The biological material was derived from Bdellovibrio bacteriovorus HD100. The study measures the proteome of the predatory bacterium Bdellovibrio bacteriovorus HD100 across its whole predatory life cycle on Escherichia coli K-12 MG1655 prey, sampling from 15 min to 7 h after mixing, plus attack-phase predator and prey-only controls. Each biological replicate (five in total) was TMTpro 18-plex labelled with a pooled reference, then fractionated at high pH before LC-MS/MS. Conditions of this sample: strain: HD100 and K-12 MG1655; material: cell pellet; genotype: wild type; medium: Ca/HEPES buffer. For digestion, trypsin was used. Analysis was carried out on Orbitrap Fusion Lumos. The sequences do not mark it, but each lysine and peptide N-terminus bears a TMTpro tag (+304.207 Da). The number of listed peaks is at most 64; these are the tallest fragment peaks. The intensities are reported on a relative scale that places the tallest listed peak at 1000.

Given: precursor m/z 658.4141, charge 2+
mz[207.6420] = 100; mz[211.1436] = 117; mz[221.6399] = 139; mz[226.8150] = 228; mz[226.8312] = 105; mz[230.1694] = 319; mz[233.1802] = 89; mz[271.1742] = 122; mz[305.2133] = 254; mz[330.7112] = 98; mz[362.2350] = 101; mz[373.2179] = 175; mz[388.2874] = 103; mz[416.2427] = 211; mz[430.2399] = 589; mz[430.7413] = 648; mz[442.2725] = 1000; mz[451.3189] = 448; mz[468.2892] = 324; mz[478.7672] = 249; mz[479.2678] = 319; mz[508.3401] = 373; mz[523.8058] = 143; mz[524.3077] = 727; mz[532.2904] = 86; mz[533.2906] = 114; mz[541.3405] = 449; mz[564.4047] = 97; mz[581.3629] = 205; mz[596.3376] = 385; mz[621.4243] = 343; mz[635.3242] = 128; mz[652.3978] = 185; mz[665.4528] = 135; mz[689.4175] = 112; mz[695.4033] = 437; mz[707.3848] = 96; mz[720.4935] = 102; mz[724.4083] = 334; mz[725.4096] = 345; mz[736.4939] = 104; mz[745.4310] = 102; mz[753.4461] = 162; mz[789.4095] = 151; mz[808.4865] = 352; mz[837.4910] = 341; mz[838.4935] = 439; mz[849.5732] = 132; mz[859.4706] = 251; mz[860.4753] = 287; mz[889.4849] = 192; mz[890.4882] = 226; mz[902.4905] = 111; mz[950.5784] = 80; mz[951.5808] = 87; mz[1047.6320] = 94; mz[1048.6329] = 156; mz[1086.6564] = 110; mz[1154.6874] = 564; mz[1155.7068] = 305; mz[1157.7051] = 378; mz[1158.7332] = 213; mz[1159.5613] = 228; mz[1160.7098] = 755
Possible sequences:
  GSFVLGK (confident)
Formula: C49[13C]14H104N10[15N]4O15; Theoretical neutral mass: 1314.8157 Da; Error: -1.5 ppm; Explained intensity: 17%; Protein match: Adenylate cyclase, putative (cyaB, Q6MRJ8); Position in protein: 349-355; Organism: Bdellovibrio bacteriovorus; Order not shown by the fragments: S2-F3
Fragment annotation: y1 +K (451.3189), y2 +G (508.3401), y3 +L (621.4243), y4 +V (720.4935), b1 +G (362.2350), b3 +SF (596.3376), b4 +V (695.4033), b5 +L (808.4865), intact tag (305.2133)